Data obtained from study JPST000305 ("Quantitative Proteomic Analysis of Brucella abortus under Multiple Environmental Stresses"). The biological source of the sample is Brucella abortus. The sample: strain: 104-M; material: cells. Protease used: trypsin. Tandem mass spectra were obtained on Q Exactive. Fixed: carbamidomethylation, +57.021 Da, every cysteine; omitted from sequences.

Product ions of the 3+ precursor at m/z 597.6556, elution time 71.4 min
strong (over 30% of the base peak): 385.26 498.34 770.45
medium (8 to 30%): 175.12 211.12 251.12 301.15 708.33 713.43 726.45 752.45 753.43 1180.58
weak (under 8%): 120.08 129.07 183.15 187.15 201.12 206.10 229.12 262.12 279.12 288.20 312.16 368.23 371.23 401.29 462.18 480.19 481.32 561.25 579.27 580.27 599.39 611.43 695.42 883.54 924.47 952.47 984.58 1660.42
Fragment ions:
m/z 120.08: F immonium
m/z 175.12: y1
m/z 201.12: internal LD-CO
m/z 229.12: internal LD
m/z 251.12: a2
m/z 262.12: internal FN
m/z 279.12: b2
m/z 288.20: y2
m/z 301.15: internal NSV
m/z 401.29: y3
m/z 462.18: b4-H2O
m/z 480.19: b4
m/z 481.32: y4-NH3
m/z 498.34: y4
m/z 561.25: b5-H2O
m/z 579.27: b5
m/z 599.39: y5
m/z 695.42: y6-H2O
m/z 713.43: y6
m/z 752.45: y7-H2O
m/z 753.43: y7-NH3
m/z 770.45: y7
m/z 883.54: y8
m/z 984.58: y9
ID: MFNSVLDTIGNTPLIR
Probability correct: 99%
Not ruled out: n/a
Modifications: none
Formula: C79H131N21O24S
Theoretical neutral mass: 1789.9397 Da
Mass error: +3.0 ppm
Share of listed intensity explained: 70%
Bond coverage: 12 of 15
Protein's organism: Brucella abortus
Observed mass: 1789.945 Da
Probably co-isolated: GAELAHEPFLDLIPIR, charge 3, m/z 597.67; its peaks: b2 129.07, y3 385.26, y5 611.43, b7 708.33, y6 726.45